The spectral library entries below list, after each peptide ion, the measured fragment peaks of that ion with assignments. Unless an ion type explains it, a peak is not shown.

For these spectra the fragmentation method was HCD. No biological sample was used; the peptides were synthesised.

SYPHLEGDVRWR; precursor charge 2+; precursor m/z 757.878
110.071 17 immonium H
112.087 5 immonium R-NH3
136.076 9 immonium Y
175.119 23 y1
207.124 31 int. PH-CO
223.108 45 a2
223.155 8 int. HL-CO
235.119 100 int. PH
251.103 11 b2
251.150 15 int. HL
348.155 4 b3
348.203 11 int. PHL
361.198 11 y2
457.217 8 a4
477.246 10 int. PHLE
485.213 14 b4
515.775 8 y8(2+)
575.792 21 y9-NH3(2+)
584.305 27 y9(2+)
599.341 23 y4-NH3
616.368 42 y4
623.829 6 y10-H2O(2+)
624.320 19 y10-NH3(2+)
632.830 93 y10(2+)
649.294 17 int. PHLEGD
714.365 9 y11(2+)
749.361 7 precursor-NH3(2+)
771.390 15 y6-NH3
788.416 16 y6
900.430 27 y7-NH3
917.459 15 y7
1012.530 7 y8-H2O
1013.516 34 y8-NH3
1030.543 15 y8
1150.580 10 y9-NH3
1247.632 6 y10-NH3
1264.656 5 y10
How sure: 0.99

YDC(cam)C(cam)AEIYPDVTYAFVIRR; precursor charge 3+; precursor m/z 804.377
120.081 10 immonium F
133.043 51 immonium C(cam)
136.076 100 immonium Y
175.119 42 y1
201.087 18 int. AE
204.080 12 int. C(cam)A-CO
213.087 28 int. PD
215.139 13 int. EI-CO
232.075 14 int. C(cam)A
243.135 10 int. EI
251.103 18 a2
276.065 10 int. DC(cam)
279.097 27 b2
312.156 18 int. PDV
314.170 13 int. AEI
321.069 18 int. C(cam)C(cam)
361.117 36 int. C(cam)AE
376.148 8 int. YPD
392.105 14 int. C(cam)C(cam)A
413.202 6 int. PDVT
436.094 7 int. DC(cam)C(cam)
439.127 19 b3
474.200 6 int. C(cam)AEI
513.300 7 y8(2+)
521.145 11 int. C(cam)C(cam)AE
562.832 85 y9(2+)
620.345 8 y10(2+)
668.872 83 y11(2+)
673.417 11 y5-NH3
741.889 7 y12-NH3(2+)
744.451 11 y6-NH3
750.405 58 y12(2+)
761.478 6 y6
806.946 30 y13(2+)
862.465 9 y14-H2O(2+)
871.468 27 y14(2+)
906.984 32 y15(2+)
924.543 7 y7
987.000 15 y16(2+)
1008.563 16 y8-NH3
1025.592 11 y8
1107.633 8 y9-NH3
1222.652 7 y10-NH3
1319.716 22 y11-NH3
1336.741 18 y11
How sure: 0.99

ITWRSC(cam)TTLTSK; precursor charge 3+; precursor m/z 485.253
129.102 8 y1-H2O
130.085 2 y1-NH3
147.113 4 y1
159.091 4 immonium W
187.144 12 a2
215.139 9 b2
234.145 5 y2
335.192 4 y3
448.281 3 y4
479.255 3 precursor-H2O(3+)
479.585 3 precursor-H2O(3+) M+1
494.738 2 b8-H2O(2+)
527.272 3 y9(2+)
549.324 4 y5
611.306 5 y10-H2O(2+)
620.310 67 y10(2+)
650.376 3 y6
654.322 2 b11(2+)
661.830 10 y11-H2O(2+)
670.834 100 y11(2+)
905.422 2 b7
1006.481 3 b8
How sure: 0.99

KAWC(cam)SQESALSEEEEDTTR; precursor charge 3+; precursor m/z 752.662
159.091 5 immonium W
175.120 8 y1
189.088 10 int. ES-CO
199.071 6 int. ES-H2O
217.082 16 int. ES
241.082 6 int. EE-H2O
259.094 8 int. EE
276.165 9 y2
377.215 18 y3
386.219 9 b3
445.694 5 b7(2+)
480.206 20 b8-H2O(2+)
489.209 10 b8(2+)
492.241 28 y4
515.723 20 b9-H2O(2+)
524.727 10 b9(2+)
539.221 5 y9-H2O(2+)
546.245 11 b4
548.227 5 y9(2+)
581.271 5 b10(2+)
595.763 4 y10-H2O(2+)
603.274 6 y5-H2O
604.766 4 y10(2+)
615.780 6 b11-H2O(2+)
616.286 7 b11-H2O(2+) M+1
621.285 41 y5
624.789 13 b11(2+)
680.307 5 b12-H2O(2+)
732.313 9 y6-H2O
746.666 7 precursor-H2O(3+)
746.988 9 precursor-NH3(3+)
750.326 63 y6
761.341 9 b6
861.361 12 y7-H2O
879.368 74 y7
890.378 14 b7
959.403 14 b8-H2O
977.416 14 b8
990.402 12 y8-H2O
1008.413 48 y8
1030.447 10 b9-H2O
1031.424 8 b9-NH3
1048.453 82 b9
1077.433 16 y9-H2O
1095.444 100 y9
1161.534 32 b10
1190.521 5 y10-H2O
1208.532 18 y10
1248.561 5 b11
1279.572 5 y11
1377.599 4 b12
How sure: 0.99